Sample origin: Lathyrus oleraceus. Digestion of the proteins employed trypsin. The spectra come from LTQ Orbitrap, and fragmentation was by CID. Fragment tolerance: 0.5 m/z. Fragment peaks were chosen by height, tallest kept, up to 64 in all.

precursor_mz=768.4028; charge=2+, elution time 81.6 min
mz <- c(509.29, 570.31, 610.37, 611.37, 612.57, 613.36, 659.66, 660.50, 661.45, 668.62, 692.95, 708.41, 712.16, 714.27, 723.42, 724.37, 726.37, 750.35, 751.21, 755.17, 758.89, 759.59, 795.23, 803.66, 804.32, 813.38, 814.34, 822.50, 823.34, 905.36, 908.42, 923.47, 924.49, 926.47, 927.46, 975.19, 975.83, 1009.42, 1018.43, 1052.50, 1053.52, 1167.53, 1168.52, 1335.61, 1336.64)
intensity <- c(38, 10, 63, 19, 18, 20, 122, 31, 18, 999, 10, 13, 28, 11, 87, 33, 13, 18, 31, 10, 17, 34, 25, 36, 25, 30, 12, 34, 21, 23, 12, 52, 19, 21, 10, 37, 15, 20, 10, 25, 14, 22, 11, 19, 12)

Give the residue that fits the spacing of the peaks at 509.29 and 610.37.
The residue matching the gap of 101.08 is threonine (T), residue mass 101.05.

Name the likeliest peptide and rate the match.
#1 ISPADETVITNTFK | 99%

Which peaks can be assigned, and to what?
509.29: y4 | 610.37: y5 | 723.42: y6 | 822.50: y7 | 923.47: y8 | 1052.50: y9 | 1167.53: y10 | 668.62: y12++ | 613.36: b6 | 813.38: b8 | 926.47: b9 | 659.66: y12-H2O++ | 1009.42: b10-H2O | 759.59: prec-H2O++ | 611.37: y5 isotope | 724.37: y6 isotope | 814.34: b8 isotope | 823.34: y7 isotope | 924.49: y8 isotope | 927.46: b9 isotope | 1053.52: y9 isotope | 1168.52: y10 isotope